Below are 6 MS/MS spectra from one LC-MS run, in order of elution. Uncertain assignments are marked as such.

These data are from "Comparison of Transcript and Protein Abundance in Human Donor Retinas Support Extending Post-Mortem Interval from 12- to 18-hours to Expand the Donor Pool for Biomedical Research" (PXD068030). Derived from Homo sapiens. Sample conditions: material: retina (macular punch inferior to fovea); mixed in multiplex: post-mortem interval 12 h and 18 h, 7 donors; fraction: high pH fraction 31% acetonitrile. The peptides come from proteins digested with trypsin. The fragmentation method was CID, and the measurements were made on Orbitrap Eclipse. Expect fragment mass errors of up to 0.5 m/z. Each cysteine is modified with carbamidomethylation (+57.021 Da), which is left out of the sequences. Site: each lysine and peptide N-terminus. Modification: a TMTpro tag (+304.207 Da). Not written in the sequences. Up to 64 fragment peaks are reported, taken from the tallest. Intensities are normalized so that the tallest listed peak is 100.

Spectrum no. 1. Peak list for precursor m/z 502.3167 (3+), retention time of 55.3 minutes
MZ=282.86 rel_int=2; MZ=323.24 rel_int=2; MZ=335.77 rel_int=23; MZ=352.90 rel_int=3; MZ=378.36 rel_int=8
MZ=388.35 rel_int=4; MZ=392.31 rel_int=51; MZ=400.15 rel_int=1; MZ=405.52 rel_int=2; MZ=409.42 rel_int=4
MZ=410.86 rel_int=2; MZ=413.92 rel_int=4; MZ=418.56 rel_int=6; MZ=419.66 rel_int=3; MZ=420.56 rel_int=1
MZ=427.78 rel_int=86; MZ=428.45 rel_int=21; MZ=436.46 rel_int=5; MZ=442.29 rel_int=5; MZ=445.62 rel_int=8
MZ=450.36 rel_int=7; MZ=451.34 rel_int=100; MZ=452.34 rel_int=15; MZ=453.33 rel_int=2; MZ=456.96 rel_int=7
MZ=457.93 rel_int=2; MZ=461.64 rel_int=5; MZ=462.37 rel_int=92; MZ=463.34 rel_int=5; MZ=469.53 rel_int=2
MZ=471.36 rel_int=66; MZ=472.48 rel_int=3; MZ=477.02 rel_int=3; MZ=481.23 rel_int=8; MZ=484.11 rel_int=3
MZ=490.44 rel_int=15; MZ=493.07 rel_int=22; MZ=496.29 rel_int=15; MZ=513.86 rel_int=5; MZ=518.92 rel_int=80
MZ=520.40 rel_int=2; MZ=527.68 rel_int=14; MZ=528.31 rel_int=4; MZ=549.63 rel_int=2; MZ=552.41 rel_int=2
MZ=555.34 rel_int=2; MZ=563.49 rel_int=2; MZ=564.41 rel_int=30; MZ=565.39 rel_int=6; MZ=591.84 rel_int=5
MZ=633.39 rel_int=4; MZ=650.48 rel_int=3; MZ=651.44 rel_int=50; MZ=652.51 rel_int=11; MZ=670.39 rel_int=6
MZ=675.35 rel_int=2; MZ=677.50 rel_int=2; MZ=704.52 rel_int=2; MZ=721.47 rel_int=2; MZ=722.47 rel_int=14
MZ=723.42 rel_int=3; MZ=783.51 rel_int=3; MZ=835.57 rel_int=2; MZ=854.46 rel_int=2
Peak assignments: y1 = 451.34; y2 = 564.41; y3 = 651.44; y4 = 722.47; y5 = 835.57; b1 = 442.29; b2 = 555.34; b3 = 670.39; b3++ = 335.77; b4 = 783.51; b4++ = 392.31; b5 = 854.46; b5++ = 427.78; b6++ = 471.36; b7++ = 527.68; y3-H2O = 633.39; b6-H2O++ = 462.37; b7-H2O++ = 518.92; p-H2O+++ = 496.29; y1 13C = 452.34; y2 13C = 565.39; y3 13C = 652.51; y4 13C = 723.42
Top hit: HLDLASLK - almost certain, 99%
Calculated monoisotopic mass: 1503.9270 Da; Bonds covered: 7 of 7; Taxon: Homo sapiens; Observed mass: 1503.928 Da

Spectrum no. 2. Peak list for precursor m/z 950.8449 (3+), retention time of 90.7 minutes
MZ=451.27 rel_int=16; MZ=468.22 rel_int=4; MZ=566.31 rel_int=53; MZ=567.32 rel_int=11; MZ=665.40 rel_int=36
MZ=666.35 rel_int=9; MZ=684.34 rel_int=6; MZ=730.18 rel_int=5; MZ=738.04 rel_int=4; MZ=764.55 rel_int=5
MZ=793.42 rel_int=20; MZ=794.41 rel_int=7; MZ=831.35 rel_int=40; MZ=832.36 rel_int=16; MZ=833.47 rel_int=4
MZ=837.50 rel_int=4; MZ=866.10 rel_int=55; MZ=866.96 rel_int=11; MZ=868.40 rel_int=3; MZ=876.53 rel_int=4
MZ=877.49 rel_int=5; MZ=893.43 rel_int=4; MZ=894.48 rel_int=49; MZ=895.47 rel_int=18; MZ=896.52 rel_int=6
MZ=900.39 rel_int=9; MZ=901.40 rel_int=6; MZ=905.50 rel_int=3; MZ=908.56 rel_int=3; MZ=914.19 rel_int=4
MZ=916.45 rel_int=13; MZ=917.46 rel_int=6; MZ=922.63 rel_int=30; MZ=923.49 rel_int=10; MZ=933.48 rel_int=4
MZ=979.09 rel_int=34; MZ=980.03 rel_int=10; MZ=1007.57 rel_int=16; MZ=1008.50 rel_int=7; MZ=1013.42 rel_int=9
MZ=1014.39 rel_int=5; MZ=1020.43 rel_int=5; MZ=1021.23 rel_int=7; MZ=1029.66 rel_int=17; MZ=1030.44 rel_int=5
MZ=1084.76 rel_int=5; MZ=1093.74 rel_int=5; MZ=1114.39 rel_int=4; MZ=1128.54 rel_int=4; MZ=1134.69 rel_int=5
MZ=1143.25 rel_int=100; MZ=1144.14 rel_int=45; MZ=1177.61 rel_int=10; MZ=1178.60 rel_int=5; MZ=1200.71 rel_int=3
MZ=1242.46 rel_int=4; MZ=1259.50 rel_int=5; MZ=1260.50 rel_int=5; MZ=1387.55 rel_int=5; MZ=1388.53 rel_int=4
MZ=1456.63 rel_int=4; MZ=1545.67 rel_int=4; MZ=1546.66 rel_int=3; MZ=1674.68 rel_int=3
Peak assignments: y1 = 451.27; y2 = 566.31; y3 = 665.40; y4 = 793.42; y5 = 894.48; y6 = 1007.57; y8 = 1177.61; y14++ = 905.50; b1 = 468.22; b3 = 684.34; b4 = 831.35; b7 = 1128.54; b8 = 1259.50; b9 = 1387.55; b10++ = 738.04; b11 = 1545.67; b12++ = 837.50; b13++ = 866.10; b14++ = 922.63; b15++ = 979.09; b16++ = 1029.66; b17++ = 1093.74; b18++ = 1143.25; b19++ = 1200.71; y5-H2O = 876.53; y5-NH3 = 877.49; b10-H2O = 1456.63; a5 = 916.45; y2 13C = 567.32; y4 13C = 794.41; b4 13C = 832.36; y5 13C = 895.47; y6 13C = 1008.50; y8 13C = 1178.60; b8 13C = 1260.50; b9 13C = 1388.53; b11 13C = 1546.66
Top hit: YSEFLPSMQSAQGLITQVDK - almost certain, 99%
Calculated monoisotopic mass: 2849.5130 Da; Bonds covered: 17 of 19; Taxon: Homo sapiens; Observed mass: 2849.513 Da

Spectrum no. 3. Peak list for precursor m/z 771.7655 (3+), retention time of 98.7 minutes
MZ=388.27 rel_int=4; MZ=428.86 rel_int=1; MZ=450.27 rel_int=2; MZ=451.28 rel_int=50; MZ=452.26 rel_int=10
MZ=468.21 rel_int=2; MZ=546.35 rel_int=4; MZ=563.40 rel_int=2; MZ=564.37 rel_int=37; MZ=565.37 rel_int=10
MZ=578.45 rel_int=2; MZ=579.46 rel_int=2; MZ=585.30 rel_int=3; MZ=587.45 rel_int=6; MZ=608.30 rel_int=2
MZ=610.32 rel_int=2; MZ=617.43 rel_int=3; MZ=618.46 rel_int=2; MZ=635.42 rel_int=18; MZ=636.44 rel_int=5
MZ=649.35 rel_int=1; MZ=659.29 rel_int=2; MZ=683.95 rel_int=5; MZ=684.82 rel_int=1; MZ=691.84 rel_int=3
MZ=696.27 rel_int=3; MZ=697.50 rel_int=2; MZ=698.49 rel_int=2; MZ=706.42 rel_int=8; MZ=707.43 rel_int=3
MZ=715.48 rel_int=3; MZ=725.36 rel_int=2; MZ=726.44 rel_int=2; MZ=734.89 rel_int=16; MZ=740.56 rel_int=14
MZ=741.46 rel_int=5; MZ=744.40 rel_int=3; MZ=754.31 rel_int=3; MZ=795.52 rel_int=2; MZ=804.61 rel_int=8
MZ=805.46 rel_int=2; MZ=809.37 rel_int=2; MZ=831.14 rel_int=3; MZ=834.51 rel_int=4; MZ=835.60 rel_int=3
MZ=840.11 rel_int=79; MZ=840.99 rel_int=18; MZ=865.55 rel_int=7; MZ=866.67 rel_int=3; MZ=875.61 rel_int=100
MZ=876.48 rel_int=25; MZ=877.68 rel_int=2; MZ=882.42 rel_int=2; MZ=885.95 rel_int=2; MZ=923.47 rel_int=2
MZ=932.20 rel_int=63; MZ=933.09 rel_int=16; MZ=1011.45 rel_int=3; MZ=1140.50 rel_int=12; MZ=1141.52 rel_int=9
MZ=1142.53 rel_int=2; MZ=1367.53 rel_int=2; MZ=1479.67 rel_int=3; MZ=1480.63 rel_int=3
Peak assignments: y1 = 451.28; y2 = 564.37; y3 = 635.42; y4 = 706.42; y5 = 834.51; y8++ = 587.45; b3 = 696.27; b4 = 882.42; b5 = 1011.45; b6 = 1140.50; b8++ = 683.95; b9 = 1479.67; b9++ = 740.56; b10++ = 804.61; b11++ = 840.11; b12++ = 875.61; b13++ = 932.20; y2-H2O = 546.35; y3-H2O = 617.43; y1 13C = 452.26; y3 13C = 636.44; y5 13C = 835.60; b6 13C = 1141.52; b9 13C = 1480.63
Top hit: LFMWEEPEIQAALK - almost certain, 99%
Calculated monoisotopic mass: 2312.2736 Da; Bonds covered: 10 of 13; Taxon: Homo sapiens; Observed mass: 2312.275 Da

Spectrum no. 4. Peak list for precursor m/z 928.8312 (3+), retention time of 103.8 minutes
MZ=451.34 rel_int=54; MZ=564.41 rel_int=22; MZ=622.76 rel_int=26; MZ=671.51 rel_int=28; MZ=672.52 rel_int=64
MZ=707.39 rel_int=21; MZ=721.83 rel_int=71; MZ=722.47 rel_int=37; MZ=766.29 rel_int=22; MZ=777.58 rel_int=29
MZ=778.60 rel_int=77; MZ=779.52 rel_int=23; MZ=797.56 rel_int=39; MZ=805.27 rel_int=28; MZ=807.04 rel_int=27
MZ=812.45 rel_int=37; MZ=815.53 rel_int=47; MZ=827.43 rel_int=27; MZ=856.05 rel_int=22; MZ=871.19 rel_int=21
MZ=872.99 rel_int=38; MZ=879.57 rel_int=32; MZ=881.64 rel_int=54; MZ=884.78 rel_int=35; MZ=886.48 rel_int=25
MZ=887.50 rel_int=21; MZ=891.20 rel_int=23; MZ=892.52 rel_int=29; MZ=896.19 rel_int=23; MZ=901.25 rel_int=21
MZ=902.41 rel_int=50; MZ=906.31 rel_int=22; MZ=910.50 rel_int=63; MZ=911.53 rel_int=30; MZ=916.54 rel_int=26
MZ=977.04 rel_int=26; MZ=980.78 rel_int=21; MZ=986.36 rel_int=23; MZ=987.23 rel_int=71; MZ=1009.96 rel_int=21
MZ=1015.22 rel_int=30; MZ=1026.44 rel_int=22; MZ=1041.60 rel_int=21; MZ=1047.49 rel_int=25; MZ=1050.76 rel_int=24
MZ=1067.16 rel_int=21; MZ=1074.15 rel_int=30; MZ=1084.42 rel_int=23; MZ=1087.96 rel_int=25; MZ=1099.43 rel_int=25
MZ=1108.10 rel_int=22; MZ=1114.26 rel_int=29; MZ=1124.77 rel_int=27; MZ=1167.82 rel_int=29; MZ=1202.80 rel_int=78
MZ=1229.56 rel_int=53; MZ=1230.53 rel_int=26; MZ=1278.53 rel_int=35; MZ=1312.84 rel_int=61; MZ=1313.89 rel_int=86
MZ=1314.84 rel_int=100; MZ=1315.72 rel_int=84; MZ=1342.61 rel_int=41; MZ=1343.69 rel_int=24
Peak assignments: y7 = 827.43; y11 = 1229.56; y12 = 1342.61; y15++ = 987.23; b5 = 812.45; b6++ = 622.76; b9++ = 778.60; b10++ = 807.04; b11++ = 872.99; b14++ = 1015.22; b15++ = 1050.76; y3-H2O = 451.34; y13++ or b8++ = 721.83; y9 or b15-H2O++ = 1041.60; y11 13C = 1230.53
Top hit: AGYTDKVVIGMDVAASEFFR - more likely than not, 70%
Observed mass: 2783.472 Da

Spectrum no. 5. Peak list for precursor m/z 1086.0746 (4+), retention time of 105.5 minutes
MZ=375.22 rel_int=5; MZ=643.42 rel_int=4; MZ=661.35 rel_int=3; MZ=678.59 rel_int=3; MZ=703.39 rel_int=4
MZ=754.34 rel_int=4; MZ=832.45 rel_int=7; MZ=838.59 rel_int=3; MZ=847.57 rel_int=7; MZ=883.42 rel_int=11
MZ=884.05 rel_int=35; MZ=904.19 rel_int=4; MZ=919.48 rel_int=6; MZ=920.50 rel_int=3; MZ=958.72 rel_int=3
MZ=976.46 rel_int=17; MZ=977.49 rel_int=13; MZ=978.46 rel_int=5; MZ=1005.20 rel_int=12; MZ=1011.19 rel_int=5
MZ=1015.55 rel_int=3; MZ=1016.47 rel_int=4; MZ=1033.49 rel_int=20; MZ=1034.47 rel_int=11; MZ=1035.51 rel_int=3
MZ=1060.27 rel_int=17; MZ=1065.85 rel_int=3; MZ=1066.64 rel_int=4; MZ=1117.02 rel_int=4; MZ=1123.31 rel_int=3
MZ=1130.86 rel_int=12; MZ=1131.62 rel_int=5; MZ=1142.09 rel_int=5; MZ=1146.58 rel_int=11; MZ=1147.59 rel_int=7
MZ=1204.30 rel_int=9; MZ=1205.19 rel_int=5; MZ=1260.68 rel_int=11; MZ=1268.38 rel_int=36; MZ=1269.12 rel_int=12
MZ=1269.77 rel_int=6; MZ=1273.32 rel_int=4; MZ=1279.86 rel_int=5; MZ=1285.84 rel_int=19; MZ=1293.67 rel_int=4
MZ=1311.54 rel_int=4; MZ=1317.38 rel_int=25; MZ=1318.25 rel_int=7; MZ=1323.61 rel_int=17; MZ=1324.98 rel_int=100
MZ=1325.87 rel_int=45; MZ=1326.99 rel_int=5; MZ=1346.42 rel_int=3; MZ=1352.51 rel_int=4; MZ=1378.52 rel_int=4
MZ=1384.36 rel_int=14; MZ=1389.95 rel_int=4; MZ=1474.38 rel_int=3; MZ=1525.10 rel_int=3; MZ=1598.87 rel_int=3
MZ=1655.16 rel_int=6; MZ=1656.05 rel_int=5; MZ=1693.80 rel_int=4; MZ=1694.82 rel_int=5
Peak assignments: y3 = 375.22; y6 = 703.39; y7 = 832.45; y8 = 919.48; y9 = 976.46; y10 = 1033.49; y11 = 1146.58; y12 = 1293.67; y16 = 1693.80; y16++ = 847.57; y17++ = 904.19; b14++ = 1130.86; b15++ = 1204.30; b16++ = 1268.38; b17++ = 1324.98; b20++ = 1474.38; y10-H2O = 1015.55; y10-NH3 = 1016.47; y8 13C = 920.50; y9 13C = 977.49; y10 13C = 1034.47; y11 13C = 1147.59; y16 13C = 1694.82
Top hit: LAFYDLQEADLDKEFQLPTTTFIGGSENTLSLR - highly likely, 90%
Calculated monoisotopic mass: 4340.2713 Da; Bonds covered: 13 of 32; Taxon: Homo sapiens; Observed mass: 4340.269 Da

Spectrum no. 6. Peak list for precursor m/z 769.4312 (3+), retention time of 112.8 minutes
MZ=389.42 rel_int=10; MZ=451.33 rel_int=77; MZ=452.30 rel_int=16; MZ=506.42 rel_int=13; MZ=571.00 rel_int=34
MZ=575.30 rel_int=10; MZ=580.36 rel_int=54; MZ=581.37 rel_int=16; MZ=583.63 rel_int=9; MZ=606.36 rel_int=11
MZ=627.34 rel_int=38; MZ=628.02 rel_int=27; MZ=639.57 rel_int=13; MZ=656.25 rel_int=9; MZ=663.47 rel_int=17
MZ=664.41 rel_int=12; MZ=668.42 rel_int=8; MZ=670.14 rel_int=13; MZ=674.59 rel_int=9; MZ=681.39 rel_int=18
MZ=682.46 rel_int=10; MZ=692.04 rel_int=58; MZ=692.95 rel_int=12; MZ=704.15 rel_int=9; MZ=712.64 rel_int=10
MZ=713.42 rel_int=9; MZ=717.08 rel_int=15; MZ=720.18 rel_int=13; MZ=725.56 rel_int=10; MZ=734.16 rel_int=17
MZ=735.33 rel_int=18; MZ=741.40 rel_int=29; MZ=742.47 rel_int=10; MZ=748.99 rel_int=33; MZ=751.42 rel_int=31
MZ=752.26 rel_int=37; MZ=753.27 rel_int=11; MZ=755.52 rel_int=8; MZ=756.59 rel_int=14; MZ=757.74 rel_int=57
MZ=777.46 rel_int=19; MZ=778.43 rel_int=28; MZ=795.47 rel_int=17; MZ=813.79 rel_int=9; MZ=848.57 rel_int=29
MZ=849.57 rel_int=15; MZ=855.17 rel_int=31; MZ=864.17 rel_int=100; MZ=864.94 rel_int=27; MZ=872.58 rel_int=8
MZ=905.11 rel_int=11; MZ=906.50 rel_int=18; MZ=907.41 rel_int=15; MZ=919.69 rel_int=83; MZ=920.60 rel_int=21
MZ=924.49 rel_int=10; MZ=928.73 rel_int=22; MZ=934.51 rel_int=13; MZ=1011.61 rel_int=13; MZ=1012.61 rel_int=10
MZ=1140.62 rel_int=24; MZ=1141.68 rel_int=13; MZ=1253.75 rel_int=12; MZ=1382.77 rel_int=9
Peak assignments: y1 = 451.33; y2 = 580.36; y3 = 681.39; y4 = 795.47; y5 = 924.49; b5 = 848.57; b6 = 1011.61; b7 = 1140.62; b7++ = 571.00; b8 = 1253.75; b8++ = 627.34; b9 = 1382.77; b9++ = 692.04; b10++ = 756.59; b12++ = 864.17; b13++ = 928.73; y4-NH3 = 778.43; y5-H2O = 906.50; b12-H2O++ = 855.17; b13-H2O++ = 919.69; y4-H2O or y10-H2O++ = 777.46; y2 13C = 581.37; y3 13C = 682.46; b5 13C = 849.57; b6 13C = 1012.61; b7 13C = 1141.68
Top hit: FLGLLYELEENTEK - almost certain, 99%
Calculated monoisotopic mass: 2305.2703 Da; Bonds covered: 9 of 13; Observed mass: 2305.272 Da